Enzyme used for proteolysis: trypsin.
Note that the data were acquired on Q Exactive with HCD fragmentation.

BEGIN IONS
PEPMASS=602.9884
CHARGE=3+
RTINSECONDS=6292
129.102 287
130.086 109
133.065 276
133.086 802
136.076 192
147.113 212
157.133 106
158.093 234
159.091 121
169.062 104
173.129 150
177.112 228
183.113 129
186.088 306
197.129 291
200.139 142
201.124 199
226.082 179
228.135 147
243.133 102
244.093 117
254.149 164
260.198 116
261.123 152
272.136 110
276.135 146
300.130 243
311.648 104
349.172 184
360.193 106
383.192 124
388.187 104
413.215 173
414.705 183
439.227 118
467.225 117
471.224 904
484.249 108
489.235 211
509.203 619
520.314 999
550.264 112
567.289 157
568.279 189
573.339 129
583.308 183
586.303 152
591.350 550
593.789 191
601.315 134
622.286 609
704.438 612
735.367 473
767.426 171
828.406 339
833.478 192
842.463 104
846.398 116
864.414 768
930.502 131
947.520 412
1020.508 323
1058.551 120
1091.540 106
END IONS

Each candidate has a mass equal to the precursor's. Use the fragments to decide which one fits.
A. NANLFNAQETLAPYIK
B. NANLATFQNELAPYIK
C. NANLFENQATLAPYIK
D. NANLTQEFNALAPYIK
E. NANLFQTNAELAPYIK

The answer is NANLATFQNELAPYIK, option B.

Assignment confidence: 90%
Ions assigned:
520.31: y4
704.44: y6
591.35: y5
947.52: y8
186.09: b2
129.10: y1-H2O
300.13: b3
158.09: a2
147.11: y1
136.08: Y immonium
833.48: y7
413.22: b4
567.29: b6-H2O
930.50: y8-NH3
1058.55: y9-NH3
467.23: b5-NH3
260.20: y2
272.14: a3
130.09: y1-NH3
484.25: b5
169.06: b2-NH3